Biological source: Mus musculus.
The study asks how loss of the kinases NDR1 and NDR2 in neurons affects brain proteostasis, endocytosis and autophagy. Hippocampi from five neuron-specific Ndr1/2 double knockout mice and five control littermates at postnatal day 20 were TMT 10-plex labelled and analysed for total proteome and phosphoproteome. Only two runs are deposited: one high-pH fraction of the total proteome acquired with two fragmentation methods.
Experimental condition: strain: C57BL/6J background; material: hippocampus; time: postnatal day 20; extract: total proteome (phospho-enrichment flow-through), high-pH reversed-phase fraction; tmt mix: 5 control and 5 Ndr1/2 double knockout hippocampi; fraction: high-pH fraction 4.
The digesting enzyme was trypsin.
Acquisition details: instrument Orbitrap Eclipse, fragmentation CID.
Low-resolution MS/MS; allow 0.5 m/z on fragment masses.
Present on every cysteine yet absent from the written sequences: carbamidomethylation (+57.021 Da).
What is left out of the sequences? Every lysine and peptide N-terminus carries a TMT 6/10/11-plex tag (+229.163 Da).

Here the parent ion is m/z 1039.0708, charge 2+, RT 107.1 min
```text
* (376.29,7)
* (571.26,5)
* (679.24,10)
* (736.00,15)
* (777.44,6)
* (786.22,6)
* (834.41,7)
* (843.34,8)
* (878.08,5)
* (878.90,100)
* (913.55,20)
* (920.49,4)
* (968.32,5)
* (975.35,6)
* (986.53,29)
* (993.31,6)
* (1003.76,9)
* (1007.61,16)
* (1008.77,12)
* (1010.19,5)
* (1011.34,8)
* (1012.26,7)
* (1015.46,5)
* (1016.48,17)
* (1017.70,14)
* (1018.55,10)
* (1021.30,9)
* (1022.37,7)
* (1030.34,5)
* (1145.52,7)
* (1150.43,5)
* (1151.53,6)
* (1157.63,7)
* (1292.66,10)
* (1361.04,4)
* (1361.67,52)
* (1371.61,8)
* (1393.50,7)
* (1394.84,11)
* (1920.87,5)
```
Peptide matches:
  VNQIGSVTEAIQ(+0.98)ACK	75%
  something else	25%
Annotation:
ion	m/z
y4	736.00
b8-NH3	1011.34
y11	1393.50
b9	1157.63
y1	376.29
y8	1150.43
b3	571.26
y6	920.49